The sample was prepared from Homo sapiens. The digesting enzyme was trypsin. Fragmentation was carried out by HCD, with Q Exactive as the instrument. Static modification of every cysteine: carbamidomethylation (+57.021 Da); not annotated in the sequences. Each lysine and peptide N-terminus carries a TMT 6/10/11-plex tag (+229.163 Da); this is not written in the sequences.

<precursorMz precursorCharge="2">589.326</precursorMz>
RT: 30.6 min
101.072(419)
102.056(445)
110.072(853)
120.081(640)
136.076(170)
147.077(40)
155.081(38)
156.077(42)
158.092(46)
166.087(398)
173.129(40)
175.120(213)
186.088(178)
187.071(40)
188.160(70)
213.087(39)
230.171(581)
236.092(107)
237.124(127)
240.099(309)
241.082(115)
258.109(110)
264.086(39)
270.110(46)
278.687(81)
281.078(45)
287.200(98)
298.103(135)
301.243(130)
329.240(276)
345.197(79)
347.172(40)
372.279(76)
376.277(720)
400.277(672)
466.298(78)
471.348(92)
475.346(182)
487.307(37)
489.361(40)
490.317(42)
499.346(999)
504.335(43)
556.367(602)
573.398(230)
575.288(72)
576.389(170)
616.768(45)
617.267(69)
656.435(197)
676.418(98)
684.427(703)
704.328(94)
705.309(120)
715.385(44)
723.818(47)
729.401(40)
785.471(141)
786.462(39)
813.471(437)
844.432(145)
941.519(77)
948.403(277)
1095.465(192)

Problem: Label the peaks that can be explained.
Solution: {"y1": 166.087, "y2": 237.124, "b1": 329.240, "b2": 400.277, "b3": 499.346, "b4": 556.367, "b5": 684.427, "b6": 813.471, "y3-H2O": 347.172, "a1": 301.243, "a2": 372.279, "a3": 471.348, "a5": 656.435, "a6": 785.471, "int. GQ-CO": 158.092, "int. GQ": 186.088, "int. QE-H2O": 240.099, "int. QE": 258.109, "Imm-Q": 101.072, "Imm-E": 102.056, "Imm-F": 120.081, "whole tag": 230.171}

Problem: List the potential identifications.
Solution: VAVGQEQAF (0.99)